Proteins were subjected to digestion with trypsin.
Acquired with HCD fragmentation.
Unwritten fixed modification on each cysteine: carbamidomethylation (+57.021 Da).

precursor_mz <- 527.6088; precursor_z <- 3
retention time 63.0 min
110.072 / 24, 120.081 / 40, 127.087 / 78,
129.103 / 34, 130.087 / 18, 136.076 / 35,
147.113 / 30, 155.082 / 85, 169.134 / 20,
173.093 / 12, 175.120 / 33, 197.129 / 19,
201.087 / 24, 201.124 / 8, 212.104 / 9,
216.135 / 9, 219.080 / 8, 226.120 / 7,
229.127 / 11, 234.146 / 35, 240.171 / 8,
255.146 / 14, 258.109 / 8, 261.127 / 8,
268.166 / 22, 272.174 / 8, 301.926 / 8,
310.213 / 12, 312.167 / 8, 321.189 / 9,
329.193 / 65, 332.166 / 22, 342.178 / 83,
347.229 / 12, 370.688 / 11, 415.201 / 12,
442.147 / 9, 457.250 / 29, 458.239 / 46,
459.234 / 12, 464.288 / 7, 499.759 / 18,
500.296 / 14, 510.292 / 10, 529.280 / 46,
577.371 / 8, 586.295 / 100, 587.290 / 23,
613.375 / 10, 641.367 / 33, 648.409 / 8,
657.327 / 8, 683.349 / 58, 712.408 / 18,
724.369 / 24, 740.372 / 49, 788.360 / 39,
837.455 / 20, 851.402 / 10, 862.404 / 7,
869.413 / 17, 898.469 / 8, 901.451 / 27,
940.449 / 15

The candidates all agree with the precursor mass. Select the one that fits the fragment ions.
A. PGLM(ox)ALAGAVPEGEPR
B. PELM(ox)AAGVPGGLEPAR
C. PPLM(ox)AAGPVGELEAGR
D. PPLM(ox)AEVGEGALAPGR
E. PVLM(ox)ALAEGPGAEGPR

E, peptide PVLM(ox)ALAEGPGAEGPR. The number of matched b and y ions is 7 for A, 1 for B, 1 for C, 5 for D and 18 for E.

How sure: high, 99%
What each peak is:
  127.087 int. GP-CO
  155.082 int. GP
  169.134 a2
  173.093 int. AE-CO
  175.120 y1
  197.129 b2
  201.087 int. AE
  212.104 int. GPG
  219.080 int. M(ox)A
  226.120 int. PGA
  255.146 y2-NH3
  258.109 int. AEG
  261.127 int. LM(ox)
  272.174 y2
  310.213 b3
  312.167 y3-NH3
  329.193 y3
  332.166 int. LM(ox)A
  342.178 y7++
  370.688 y8++
  457.250 b4
  458.239 y4
  464.288 b5-CH4SO
  529.280 y5
  577.371 b6-CH4SO
  586.295 y6
  613.375 a6
  641.367 b6
  648.409 b7-CH4SO
  683.349 y7
  712.408 b7
  740.372 y8
  851.402 y9-H2O
  869.413 y9
  898.469 b9
  940.449 y10